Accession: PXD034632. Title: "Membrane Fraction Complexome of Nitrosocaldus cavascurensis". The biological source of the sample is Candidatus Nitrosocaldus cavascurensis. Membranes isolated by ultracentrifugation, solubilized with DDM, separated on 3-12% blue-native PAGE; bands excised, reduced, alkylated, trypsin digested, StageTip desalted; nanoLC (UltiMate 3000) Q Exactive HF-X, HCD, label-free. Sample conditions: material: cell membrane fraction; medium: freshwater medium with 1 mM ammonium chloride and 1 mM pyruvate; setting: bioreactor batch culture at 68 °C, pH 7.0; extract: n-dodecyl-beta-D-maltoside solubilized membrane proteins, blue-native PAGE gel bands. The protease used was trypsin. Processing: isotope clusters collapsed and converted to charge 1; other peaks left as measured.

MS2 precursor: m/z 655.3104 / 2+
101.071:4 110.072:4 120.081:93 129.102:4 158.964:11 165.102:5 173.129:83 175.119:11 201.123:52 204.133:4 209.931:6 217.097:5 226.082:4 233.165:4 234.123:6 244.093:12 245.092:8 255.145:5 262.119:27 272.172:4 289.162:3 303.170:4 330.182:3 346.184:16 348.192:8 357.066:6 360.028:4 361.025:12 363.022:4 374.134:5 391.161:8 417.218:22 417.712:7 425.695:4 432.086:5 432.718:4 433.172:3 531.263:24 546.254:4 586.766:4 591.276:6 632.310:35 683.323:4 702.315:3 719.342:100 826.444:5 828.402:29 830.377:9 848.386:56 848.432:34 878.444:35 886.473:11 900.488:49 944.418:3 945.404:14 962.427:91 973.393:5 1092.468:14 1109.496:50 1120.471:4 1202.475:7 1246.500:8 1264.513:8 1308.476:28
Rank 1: SLFNESTNAGNR (firm)
Modified residues: none
Calculated mass: 1308.6058 Da
Precursor mass error: +0.3 ppm
Intensity explained: 68%
Bond coverage: 10 of 11
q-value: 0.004
Taxon: Candidatus Nitrosocaldus
Order not shown by the fragments: S1-L2
Labelled peaks: 175.119 [y1] | 289.162 [y2] | 346.184 [y3] | 417.218 [y4] | 531.263 [y5] | 632.310 [y6] | 719.342 [y7] | 848.386 [y8] | 962.427 [y9] | 1109.496 [y10] | 201.123 [b2] | 348.192 [b3] | 591.276 [b5] | 702.315 [y7-NH3] | 830.377 [y8-H2O] | 944.418 [y9-H2O] | 945.404 [y9-NH3] | 1092.468 [y10-NH3] | 330.182 [b3-H2O] | 173.129 [a2] | 226.082 [int. NE-H2O] | 234.123 [int. FN-CO] | 244.093 [int. NE] | 262.119 [int. FN] | 391.161 [int. FNE] | 120.081 [imm. F]